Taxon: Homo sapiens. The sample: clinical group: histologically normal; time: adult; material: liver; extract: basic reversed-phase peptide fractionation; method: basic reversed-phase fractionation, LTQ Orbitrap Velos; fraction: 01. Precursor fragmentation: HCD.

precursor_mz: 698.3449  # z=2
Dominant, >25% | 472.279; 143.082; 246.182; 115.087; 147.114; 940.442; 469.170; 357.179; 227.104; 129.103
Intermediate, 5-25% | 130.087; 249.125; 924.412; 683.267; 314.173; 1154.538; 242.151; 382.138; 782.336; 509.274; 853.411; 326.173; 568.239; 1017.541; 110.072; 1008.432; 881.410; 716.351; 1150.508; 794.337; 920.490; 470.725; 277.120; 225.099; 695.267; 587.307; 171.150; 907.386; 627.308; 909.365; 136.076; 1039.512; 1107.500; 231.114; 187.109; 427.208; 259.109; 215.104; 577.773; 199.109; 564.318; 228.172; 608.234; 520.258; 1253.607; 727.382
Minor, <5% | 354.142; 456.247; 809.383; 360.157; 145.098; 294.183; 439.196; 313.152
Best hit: (carb)-VVDVSHEDPEVK, 0.99
PTMs: carbamylation on the N-terminus; Calculated mass: 1394.6678 Da; Intensity explained: 74%; Bonds covered: 10 of 11; Stretches of unproven order: P9-E10
Peaks accounted for:
110.07 immonium H
115.09 a1
129.10 y1-H2O
130.09 y1-NH3
143.08 b1
147.11 y1
187.11 internal VS
199.11 internal PE-CO
215.10 internal VD
225.10 internal SH
227.10 internal PE
228.17 y2-H2O
242.15 b2
246.18 y2
314.17 internal VDV
326.17 internal PEV
354.14 internal SHE
357.18 b3
382.14 internal HED
427.21 y7 2+
439.20 internal DVSH
456.25 b4
469.17 internal SHED
470.73 y8 2+
472.28 y4
520.26 y9 2+
577.77 y10 2+
587.31 y5
627.31 y11 2+
716.35 y6
809.38 b7
853.41 y7
924.41 b8
940.44 y8
1039.51 y9
1150.51 b10
1154.54 y10
1253.61 y11